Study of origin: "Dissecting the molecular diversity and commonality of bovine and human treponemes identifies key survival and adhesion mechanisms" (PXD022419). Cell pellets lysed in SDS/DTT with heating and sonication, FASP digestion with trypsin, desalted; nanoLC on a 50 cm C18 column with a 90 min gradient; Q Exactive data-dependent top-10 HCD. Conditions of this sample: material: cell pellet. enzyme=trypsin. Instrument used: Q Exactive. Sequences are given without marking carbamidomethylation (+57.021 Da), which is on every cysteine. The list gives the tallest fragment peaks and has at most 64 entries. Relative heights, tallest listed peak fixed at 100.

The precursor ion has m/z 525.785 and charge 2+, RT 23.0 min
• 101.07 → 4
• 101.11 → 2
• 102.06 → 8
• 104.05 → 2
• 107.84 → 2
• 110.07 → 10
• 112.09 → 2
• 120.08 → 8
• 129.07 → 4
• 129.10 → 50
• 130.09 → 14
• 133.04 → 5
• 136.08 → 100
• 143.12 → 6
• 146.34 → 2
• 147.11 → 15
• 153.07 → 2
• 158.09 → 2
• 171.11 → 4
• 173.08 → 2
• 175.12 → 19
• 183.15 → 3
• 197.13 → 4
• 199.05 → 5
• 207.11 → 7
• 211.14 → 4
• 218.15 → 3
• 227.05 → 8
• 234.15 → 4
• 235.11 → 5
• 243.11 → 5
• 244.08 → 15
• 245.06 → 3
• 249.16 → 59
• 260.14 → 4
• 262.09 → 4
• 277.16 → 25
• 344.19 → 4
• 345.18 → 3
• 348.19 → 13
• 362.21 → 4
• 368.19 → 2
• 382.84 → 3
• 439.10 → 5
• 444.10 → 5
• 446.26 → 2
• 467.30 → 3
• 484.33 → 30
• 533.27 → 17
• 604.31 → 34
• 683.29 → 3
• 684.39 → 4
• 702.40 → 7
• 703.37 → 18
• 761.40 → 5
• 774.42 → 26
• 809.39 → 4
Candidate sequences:
#1 IYAVAGNQSK [99%]
Chemical formula: C46H75N13O15; Theoretical neutral mass: 1049.5506 Da; Bond coverage: 7 of 9; Neutral mass: 1049.555 Da; Residues the ladder does not order: I1-Y2, G6-N7
Peak assignments: 101.07 imm(Q), 101.11 imm(K), 129.07 internal-AG, 129.10 y1-H2O, 130.09 y1-NH3, 136.08 imm(Y), 143.12 internal-AV-CO, 147.11 y1, 171.11 internal-AV, 207.11 internal-YA-CO, 234.15 y2, 235.11 internal-YA, 243.11 internal-NQ, 249.16 a2, 277.16 b2, 344.19 y3-H2O, 345.18 y3-NH3, 348.19 b3, 362.21 y3, 533.27 y5, 604.31 y6, 703.37 y7, 774.42 y8